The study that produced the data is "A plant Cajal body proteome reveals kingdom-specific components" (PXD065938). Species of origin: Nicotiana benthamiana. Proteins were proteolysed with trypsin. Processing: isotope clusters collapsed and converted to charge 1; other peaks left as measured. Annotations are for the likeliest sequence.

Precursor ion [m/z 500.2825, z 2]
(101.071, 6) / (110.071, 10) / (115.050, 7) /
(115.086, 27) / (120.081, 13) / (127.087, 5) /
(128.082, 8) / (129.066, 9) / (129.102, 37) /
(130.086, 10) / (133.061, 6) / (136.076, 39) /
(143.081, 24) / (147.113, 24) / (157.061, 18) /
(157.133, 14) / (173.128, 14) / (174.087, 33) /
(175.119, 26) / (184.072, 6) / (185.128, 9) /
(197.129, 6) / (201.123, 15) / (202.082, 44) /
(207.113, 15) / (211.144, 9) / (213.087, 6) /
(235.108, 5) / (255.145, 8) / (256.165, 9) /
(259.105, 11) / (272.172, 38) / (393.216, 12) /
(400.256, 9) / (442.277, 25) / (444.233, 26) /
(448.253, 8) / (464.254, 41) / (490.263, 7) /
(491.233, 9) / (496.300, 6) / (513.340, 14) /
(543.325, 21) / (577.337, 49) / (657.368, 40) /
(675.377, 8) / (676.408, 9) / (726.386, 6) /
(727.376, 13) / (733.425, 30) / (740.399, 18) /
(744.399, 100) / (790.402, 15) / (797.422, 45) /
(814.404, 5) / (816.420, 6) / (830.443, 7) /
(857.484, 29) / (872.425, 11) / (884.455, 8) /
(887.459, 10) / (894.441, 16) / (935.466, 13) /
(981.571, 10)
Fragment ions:
mz,ion
175.119,y1
272.172,y2
442.277,y4
543.325,y5
657.368,y6
744.399,y7
857.484,y8
143.081,b2
256.165,b3
255.145,y2-NH3
726.386,y7-H2O
727.376,y7-NH3
115.086,a2
Ranking:
1. AALSNTGIPR (secure)
Modifications: none; Molecular formula: C42H74N14O14; Theoretical neutral mass: 998.5509 Da; Precursor error: -0.4 ppm; Intensity explained: 32%; Bonds covered: 7 of 9; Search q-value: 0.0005; Measured neutral mass: 998.550 Da; Order taken from the database: G7-I8